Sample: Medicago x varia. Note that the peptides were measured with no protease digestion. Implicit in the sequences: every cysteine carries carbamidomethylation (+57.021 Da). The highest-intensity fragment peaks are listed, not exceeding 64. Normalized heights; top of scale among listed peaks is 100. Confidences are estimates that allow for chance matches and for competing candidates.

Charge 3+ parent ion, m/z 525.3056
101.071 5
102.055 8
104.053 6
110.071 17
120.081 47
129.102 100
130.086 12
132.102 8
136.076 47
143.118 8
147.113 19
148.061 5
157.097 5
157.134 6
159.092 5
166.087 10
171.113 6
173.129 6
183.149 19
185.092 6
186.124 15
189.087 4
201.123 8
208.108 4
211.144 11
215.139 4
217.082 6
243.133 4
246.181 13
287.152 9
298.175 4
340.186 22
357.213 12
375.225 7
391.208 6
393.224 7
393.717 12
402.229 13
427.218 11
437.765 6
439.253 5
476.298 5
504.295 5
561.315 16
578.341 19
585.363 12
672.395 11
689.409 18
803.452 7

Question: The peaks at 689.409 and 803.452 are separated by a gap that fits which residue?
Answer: The spacing of 114.043 matches asparagine (N), whose residue mass is 114.043.

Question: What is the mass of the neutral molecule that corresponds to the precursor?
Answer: Multiplying (m/z − 1.00728) by 3 gives a neutral mass of 1572.895 Da.

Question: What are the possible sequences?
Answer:
  FRSIGKNVSPIEVK (confidence 99%)

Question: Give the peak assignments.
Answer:
| m/z | ion |
|---|---|
| 102.06 | Imm-E |
| 120.08 | Imm-F |
| 129.10 | y1-18 |
| 130.09 | y1-17 |
| 147.11 | y1 |
| 246.18 | y2 |
| 287.15 | b2-17 |
| 298.18 | int. SPI |
| 340.19 | int. PIE |
| 357.21 | y3-18 |
| 375.23 | y3 |
| 391.21 | b3 |
| 393.22 | b7-18^2 |
| 393.72 | b7-17^2 |
| 402.23 | b7^2 |
| 427.22 | int. SPIE |
| 439.25 | int. PIEV |
| 476.30 | a4 |
| 504.30 | b4 |
| 561.32 | b5 |
| 585.36 | y5 |
| 672.40 | y6 |
| 689.41 | b6 |
| 803.45 | b7 |